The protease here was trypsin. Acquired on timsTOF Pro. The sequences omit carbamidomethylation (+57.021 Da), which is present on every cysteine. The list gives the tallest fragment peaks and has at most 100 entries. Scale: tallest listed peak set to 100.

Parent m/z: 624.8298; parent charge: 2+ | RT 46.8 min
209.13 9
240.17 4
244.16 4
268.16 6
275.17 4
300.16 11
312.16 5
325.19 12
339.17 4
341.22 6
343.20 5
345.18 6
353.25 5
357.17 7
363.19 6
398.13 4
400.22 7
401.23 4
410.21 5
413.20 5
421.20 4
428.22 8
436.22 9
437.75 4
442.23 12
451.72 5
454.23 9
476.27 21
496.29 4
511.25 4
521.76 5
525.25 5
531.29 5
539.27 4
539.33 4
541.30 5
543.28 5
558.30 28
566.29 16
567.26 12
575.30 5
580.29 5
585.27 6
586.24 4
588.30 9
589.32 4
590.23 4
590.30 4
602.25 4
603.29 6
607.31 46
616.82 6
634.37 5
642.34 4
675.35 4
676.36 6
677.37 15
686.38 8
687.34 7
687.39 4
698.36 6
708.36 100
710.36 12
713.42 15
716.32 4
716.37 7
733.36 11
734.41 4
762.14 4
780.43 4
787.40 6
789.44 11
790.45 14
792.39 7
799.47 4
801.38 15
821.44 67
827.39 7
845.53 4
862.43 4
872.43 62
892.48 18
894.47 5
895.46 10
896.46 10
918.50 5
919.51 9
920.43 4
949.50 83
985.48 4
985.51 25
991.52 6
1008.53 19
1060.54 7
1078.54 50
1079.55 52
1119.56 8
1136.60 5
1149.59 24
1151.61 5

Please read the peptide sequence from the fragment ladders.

The neutral mass calculated from the precursor m/z 624.8298 and charge 2+ is 1247.645 Da.

The y series goes from the C-terminus, and its starting value is water plus a proton (19.018):
y? 363.19: +344.17 = residues left unassigned
y? 476.27: +113.08 = L/I
y? 607.31: +131.04 = M
y? 708.36: +101.05 = T
y? 821.44: +113.08 = L/I
y? 892.48: +71.04 = A
y? 949.50: +57.02 = G
y? 1078.54: +129.04 = E
y? 1149.59: +71.05 = A
Remainder from the last y ion to MH+: 99.06 = V

From the N-terminus, the b series, with one proton (1.007) as its origin:
b? 300.16: +299.15 = possibly L/I + W (order not shown)
b? 357.17: +57.01 = G
b? 428.22: +71.05 = A
b? 541.30: +113.08 = L/I
b? 642.34: +101.04 = T

These singly charged ions give only part of the sequence: VAEGALTML[344.17]. Mass does not tell L from I, so L stands for either.

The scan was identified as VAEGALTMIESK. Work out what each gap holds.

ESK weighs 344.170, for the gap of 344.17.
Its calculated mass is 1247.643 Da, and the precursor gives 1247.645.

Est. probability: 99%
Peaks accounted for: {"300.16": "b3", "339.17": "b4-H2O", "343.20": "internal GALT", "345.18": "y3-H2O", "357.17": "b4", "363.19": "y3", "400.22": "a5", "410.21": "b5-H2O", "428.22": "b5", "437.75": "y8-H2O²⁺", "476.27": "y4", "541.30": "b6", "566.29": "y11-H2O²⁺", "575.30": "y11²⁺", "607.31": "y5", "642.34": "b7", "708.36": "y6", "821.44": "y7", "892.48": "y8", "949.50": "y9", "1060.54": "y10-H2O", "1078.54": "y10", "1079.55": "y10 iso1", "1149.59": "y11"}